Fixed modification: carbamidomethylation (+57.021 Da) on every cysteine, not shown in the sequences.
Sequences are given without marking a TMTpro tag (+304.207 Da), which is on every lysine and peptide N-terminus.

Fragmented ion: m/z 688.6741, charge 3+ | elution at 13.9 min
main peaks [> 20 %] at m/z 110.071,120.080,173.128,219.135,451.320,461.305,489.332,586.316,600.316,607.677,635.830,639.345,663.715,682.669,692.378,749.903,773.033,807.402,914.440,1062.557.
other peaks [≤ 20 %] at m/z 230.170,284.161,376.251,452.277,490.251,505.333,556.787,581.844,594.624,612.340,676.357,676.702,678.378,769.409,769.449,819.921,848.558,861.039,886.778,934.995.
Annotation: y2 219.135; b1 376.251; b2 489.332; b7 1062.557; b8^2 600.316; b9^2 635.830; b10^2 692.378; b11^2 749.903; b12^2 807.402; b14-H2O^2 914.440; precursor-H2O^3 682.669; imm H 110.071
What it could be:
1. AISEELDHALN[Deamidated]DMTSI | fairly high, 95%
Modifications: deamidation on N11; Theoretical neutral mass: 2063.0053 Da; Error: -2.4 ppm; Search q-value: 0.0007; Observed mass: 2063.000 Da; Residues the ladder does not order: S3-D7, M13-T14, S15-I16

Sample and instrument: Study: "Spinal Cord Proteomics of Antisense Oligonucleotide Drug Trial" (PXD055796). Taxon: Homo sapiens. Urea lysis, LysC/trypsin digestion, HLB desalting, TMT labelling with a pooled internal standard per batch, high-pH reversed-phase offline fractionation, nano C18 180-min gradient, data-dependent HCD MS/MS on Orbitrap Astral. Experimental condition: run type: fraction series; material: spinal cord tissue; extract: high-pH reversed-phase peptide fraction; fraction: 43. The proteins were cleaved with trypsin. Instrument: Orbitrap Astral; fragmentation: HCD.